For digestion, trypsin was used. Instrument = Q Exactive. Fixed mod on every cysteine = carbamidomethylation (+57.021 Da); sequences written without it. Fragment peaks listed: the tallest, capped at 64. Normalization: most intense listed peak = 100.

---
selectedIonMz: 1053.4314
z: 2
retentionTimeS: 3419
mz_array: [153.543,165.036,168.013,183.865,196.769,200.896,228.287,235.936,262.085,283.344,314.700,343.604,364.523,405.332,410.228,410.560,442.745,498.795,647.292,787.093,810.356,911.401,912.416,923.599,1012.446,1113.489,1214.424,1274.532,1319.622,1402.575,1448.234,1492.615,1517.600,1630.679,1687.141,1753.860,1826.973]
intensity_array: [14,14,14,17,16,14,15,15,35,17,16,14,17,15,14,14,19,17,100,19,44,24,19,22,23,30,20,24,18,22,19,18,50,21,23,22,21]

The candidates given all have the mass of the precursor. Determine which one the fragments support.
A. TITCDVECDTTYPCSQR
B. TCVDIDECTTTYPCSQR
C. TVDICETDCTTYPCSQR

Answer: B

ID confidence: confident
Assigned peaks: y5 = 647.292; y6 = 810.356; y7 = 911.401; y8 = 1012.446; y9 = 1113.489; y11 = 1402.575; y12 = 1517.600; y13 = 1630.679; b2 = 262.085